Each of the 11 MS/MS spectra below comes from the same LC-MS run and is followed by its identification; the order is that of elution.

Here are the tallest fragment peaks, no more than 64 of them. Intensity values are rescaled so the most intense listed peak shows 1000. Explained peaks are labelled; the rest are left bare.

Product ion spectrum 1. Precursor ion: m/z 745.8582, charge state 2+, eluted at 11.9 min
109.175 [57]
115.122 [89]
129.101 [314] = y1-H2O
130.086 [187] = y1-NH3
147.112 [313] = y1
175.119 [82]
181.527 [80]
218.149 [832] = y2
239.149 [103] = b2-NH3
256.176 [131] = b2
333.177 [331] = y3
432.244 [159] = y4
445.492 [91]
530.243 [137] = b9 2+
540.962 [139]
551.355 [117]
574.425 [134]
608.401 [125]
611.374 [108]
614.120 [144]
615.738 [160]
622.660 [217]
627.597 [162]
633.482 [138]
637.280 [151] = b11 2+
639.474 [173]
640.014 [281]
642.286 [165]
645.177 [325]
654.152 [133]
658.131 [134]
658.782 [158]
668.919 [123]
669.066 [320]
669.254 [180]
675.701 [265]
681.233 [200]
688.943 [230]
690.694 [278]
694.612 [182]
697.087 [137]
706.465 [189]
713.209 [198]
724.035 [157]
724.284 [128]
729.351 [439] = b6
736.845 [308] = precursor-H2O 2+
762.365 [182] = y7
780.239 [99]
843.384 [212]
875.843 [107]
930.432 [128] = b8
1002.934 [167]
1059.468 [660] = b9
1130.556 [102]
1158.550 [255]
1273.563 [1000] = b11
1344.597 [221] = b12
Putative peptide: VRETQDNSEVDAK
Assignment confidence: high
Other possibilities: n/a
Modified residues: none
Formula: C59H99N19O26
Protein match: Mechanosensitive ion channel protein 2, chloroplastic-like (KIW84_022986, A0A9D4YHN9)
Position in protein: 537-549
Order taken from the database: V1-R2, E3-D6, N7-S8

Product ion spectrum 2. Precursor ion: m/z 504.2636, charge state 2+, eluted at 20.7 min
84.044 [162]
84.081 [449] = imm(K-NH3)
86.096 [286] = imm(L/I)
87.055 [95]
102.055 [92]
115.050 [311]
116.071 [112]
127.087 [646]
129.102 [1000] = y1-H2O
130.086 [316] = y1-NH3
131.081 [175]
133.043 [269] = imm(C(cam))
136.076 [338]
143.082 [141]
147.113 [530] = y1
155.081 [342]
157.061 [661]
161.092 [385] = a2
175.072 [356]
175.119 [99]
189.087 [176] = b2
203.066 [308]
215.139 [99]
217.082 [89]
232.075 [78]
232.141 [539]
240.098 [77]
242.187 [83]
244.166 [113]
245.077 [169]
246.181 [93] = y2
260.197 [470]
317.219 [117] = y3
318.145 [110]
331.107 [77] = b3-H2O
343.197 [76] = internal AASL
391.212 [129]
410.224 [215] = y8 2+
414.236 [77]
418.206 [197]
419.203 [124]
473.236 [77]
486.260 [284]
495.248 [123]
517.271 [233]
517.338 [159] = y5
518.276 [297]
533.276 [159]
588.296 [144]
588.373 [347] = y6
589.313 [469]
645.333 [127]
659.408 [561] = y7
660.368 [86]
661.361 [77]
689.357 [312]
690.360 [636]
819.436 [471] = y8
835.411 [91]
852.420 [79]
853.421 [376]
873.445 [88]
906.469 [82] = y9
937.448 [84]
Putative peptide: TSC[+57.0215]AASLAVK
Assignment confidence: high
Other possibilities: n/a
Modified residues: carbamidomethylation on C3
Formula: C41H74N12O15S
Protein match: ArsA/GET3 Anion-transporting ATPase-like domain-containing protein (KIW84_064933, A0A9D4WDL9)
Position in protein: 96-105
Order taken from the database: S6-L7
Probable co-eluting peptide: GPYTAVADGR (2+, m/z 503.75): b2 155.081, y1 175.119, y2 232.141, b3 318.145, y4 418.206, y5 517.271, y7 689.357, y8 852.420

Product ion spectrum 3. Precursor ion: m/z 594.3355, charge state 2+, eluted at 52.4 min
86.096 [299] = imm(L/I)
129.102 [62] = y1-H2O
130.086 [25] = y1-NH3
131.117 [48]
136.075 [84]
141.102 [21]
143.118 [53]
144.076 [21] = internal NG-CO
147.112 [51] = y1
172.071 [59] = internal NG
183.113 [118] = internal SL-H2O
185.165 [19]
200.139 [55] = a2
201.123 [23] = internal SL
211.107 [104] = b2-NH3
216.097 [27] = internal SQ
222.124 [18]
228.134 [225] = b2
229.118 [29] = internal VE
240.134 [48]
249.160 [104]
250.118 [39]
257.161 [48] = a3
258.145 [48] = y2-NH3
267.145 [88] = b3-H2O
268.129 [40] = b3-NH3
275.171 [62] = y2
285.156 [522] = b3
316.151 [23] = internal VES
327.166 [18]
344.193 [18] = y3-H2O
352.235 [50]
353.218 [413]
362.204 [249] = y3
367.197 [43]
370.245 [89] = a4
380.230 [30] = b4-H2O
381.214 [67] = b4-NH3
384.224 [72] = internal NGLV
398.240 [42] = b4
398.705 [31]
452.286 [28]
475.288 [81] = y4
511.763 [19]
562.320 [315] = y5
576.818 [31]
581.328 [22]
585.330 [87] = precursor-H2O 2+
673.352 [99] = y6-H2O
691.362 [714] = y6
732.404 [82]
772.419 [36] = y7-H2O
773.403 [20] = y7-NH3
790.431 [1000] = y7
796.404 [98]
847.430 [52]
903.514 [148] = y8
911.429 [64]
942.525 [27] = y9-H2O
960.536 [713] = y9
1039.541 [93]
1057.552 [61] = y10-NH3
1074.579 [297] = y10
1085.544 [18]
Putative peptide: INGLVESLSQK
Assignment confidence: high
Other possibilities: n/a
Modified residues: none
Formula: C51H90N14O18
Protein match: ABC transporter G member 7 (KIW84_065945, A0A9D5A819)
Position in protein: 438-448
Order taken from the database: none

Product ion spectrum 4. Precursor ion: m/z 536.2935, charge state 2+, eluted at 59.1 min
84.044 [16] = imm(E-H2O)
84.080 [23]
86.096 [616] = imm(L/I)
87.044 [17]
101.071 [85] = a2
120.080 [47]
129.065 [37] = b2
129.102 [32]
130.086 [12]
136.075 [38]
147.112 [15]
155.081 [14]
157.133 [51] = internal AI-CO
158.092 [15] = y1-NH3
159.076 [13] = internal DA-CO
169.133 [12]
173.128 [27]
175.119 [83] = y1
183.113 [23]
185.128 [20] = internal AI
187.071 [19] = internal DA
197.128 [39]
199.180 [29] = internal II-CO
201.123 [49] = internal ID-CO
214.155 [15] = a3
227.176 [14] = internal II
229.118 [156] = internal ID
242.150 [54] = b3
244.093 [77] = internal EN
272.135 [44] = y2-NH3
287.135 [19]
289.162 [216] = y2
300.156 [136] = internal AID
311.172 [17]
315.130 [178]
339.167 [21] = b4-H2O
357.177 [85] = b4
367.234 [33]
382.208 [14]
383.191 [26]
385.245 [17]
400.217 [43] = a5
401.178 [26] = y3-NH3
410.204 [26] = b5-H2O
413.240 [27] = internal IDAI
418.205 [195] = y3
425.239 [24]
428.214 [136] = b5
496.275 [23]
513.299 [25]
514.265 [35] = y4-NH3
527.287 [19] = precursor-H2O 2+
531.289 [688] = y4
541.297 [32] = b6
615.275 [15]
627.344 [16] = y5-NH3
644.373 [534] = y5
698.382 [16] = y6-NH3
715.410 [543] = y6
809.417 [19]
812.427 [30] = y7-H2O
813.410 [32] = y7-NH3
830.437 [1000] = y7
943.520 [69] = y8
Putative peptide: GAIDAIIENR
Assignment confidence: high
Other possibilities: n/a
Modified residues: none
Formula: C45H78N14O16
Protein match: ATP-dependent Clp protease proteolytic subunit (KIW84_030541, A0A9D5AWC5)
Position in protein: 319-328
Order taken from the database: G1-A2

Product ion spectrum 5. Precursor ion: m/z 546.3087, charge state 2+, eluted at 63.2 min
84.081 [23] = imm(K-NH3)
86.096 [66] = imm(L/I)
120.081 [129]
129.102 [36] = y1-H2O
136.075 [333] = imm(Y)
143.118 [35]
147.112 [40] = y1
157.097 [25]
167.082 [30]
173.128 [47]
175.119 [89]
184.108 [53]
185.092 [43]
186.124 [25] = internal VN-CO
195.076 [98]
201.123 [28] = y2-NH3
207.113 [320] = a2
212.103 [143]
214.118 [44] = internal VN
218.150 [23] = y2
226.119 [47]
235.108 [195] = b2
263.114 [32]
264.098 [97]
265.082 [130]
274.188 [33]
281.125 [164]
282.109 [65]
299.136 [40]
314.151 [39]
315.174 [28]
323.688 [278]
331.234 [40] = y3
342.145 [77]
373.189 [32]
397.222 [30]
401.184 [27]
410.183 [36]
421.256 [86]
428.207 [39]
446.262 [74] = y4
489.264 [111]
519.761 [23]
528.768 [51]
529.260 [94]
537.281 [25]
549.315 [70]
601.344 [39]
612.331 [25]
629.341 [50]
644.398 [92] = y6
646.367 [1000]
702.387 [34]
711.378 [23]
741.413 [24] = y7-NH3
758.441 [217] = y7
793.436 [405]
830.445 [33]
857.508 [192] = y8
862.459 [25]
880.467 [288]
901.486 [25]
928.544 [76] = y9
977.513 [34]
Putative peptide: YAVNVVDLAK
Assignment confidence: high
Other possibilities: n/a
Modified residues: none
Formula: C50H82N12O15
Protein match: Mitochondrial Rho GTPase (KIW84_064048, A0A9D5A853)
Position in protein: 463-472
Order taken from the database: none
Probable co-eluting peptide: NPSFPQFVR (2+, m/z 546.29): y1 175.119, b2 212.103, y2 274.188, b3 299.136, y3 421.256, y4 549.315, y5 646.367, y6 793.436, y7 880.467

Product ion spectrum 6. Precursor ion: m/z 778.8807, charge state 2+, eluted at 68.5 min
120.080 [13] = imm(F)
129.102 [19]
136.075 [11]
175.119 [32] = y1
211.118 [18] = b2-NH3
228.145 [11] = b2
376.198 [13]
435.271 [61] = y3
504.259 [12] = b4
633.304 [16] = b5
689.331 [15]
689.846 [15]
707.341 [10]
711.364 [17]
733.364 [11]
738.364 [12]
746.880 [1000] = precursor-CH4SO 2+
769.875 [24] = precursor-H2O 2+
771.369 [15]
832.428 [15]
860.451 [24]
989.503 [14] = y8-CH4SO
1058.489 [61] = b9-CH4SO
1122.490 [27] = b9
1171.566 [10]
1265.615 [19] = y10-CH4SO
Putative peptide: ARFEELNM[+15.9949]DLFR
Assignment confidence: fairly high
Other possibilities: n/a
Modified residues: oxidation on M8
Formula: C68H105N19O21S
Order taken from the database: A1-R2, F3-E4, L6-D9, L10-F11

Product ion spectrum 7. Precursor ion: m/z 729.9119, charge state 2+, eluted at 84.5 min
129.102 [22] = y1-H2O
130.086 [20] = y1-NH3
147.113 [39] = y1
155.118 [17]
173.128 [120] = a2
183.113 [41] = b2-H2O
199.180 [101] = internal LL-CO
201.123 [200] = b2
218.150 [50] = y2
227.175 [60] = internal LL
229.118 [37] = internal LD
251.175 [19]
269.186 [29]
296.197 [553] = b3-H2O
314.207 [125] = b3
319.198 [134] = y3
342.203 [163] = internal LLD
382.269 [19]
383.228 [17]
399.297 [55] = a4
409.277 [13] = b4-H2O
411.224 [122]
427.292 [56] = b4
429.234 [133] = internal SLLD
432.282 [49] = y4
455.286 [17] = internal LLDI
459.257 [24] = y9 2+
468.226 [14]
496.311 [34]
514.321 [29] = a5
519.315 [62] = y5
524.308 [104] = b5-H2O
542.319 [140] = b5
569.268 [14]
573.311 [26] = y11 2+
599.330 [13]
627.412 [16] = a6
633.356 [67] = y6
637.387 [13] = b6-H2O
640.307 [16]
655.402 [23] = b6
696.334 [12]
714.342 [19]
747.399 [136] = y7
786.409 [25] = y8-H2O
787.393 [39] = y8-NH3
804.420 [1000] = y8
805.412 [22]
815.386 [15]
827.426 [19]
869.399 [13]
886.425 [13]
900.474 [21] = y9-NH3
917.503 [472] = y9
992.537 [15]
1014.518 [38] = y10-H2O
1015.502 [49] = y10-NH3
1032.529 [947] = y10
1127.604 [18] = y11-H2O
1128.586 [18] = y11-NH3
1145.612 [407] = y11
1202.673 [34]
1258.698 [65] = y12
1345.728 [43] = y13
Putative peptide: LSLLDIGNNSLTAK
Assignment confidence: high
Other possibilities: n/a
Modified residues: none
Formula: C63H111N17O22
Protein match: Protein NLRC3 (KIW84_023345, A0A9D4YDX6)
Position in protein: 373-386
Order taken from the database: none

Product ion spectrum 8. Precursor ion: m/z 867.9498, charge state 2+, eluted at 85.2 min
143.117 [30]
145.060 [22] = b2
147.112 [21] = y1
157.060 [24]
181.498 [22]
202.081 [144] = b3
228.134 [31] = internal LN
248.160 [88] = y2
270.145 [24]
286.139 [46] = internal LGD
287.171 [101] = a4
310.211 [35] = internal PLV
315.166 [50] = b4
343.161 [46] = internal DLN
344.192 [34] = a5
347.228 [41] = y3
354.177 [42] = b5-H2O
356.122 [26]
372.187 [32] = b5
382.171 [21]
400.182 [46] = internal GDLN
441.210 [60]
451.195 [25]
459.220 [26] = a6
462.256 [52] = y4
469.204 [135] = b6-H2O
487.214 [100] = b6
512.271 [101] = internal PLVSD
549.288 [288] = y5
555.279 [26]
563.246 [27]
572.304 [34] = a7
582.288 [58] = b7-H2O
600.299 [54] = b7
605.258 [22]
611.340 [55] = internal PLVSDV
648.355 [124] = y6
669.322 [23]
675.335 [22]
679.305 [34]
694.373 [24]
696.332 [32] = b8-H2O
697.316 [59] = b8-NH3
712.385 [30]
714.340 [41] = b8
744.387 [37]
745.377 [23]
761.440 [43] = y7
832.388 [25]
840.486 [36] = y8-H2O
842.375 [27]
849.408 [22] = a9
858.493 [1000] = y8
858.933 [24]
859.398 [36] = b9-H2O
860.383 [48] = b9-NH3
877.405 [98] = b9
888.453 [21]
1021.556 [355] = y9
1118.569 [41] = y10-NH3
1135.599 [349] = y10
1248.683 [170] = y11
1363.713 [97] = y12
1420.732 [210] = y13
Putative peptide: SGGLGDLNYPLVSDVTK
Assignment confidence: high
Other possibilities: n/a
Modified residues: none
Formula: C76H123N19O27
Protein match: thioredoxin-dependent peroxiredoxin (KIW84_031243, A0A9D4XUG1)
Position in protein: 159-175
Order taken from the database: S1-G2

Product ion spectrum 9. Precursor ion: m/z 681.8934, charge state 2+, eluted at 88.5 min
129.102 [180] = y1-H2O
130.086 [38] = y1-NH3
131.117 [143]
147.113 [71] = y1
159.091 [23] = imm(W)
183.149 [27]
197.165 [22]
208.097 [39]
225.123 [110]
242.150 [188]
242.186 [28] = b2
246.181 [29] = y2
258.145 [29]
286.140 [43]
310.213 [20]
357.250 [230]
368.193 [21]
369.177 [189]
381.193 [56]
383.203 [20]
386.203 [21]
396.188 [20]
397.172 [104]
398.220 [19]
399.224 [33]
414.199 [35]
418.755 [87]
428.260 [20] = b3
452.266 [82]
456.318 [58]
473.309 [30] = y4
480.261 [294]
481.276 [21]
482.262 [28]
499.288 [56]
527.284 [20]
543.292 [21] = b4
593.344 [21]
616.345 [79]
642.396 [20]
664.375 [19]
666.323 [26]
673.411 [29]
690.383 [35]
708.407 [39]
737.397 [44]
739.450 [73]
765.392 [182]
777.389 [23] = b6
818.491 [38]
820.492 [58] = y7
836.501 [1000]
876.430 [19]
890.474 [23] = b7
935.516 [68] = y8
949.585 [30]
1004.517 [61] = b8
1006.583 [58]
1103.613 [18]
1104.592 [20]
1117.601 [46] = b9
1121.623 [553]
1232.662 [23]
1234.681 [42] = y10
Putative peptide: KLWDFSINLVK
Assignment confidence: fairly high
Other possibilities: n/a
Modified residues: none
Formula: C66H103N15O16
Order taken from the database: F5-S6

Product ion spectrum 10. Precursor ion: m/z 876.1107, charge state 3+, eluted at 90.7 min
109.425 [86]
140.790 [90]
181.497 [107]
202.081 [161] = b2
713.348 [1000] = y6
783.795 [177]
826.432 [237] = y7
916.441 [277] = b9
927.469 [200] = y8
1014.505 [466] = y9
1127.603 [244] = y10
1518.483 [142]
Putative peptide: NSSLSDQLAPLANSTLSTLPEDQPK
Assignment confidence: fairly high
Other possibilities: n/a
Modified residues: none
Formula: C111H184N30O43
Protein match: Smr domain-containing protein (KIW84_042400, A0A9D4XCB9)
Position in protein: 61-85
Order taken from the database: N1-S2, S3-A9, P10-T15, P20-K25

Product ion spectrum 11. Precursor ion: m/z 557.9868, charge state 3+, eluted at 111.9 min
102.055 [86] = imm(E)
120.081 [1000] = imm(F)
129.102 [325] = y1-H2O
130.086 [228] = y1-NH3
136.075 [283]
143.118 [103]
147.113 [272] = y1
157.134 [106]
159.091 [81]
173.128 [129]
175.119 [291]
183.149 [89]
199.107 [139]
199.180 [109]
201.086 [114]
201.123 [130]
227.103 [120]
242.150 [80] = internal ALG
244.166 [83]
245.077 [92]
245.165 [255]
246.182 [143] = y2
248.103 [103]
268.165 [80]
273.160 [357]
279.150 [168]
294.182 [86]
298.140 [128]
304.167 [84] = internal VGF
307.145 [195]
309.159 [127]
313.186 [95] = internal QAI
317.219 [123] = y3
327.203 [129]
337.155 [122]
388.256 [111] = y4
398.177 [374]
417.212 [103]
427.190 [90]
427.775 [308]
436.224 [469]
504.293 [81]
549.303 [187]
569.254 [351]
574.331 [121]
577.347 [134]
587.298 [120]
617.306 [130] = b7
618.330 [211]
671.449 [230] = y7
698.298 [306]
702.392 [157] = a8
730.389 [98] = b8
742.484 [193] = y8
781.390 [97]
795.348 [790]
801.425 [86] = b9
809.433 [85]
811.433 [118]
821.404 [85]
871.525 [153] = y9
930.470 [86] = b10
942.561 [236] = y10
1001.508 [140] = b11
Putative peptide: GGVGFQAIAEALGLAAVK
Assignment confidence: high
Other possibilities: n/a
Modified residues: none
Formula: C76H126N20O22
Order taken from the database: G1-A7, L12-L14

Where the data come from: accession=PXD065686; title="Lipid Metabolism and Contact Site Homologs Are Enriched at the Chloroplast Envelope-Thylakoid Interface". Source organism: Lathyrus oleraceus. Recorded for this sample: material: chloroplast membrane fraction; extract: sucrose gradient membrane fraction, in-gel tryptic digest. Proteolytic enzyme: trypsin. The experiment used Orbitrap Eclipse as its mass spectrometer.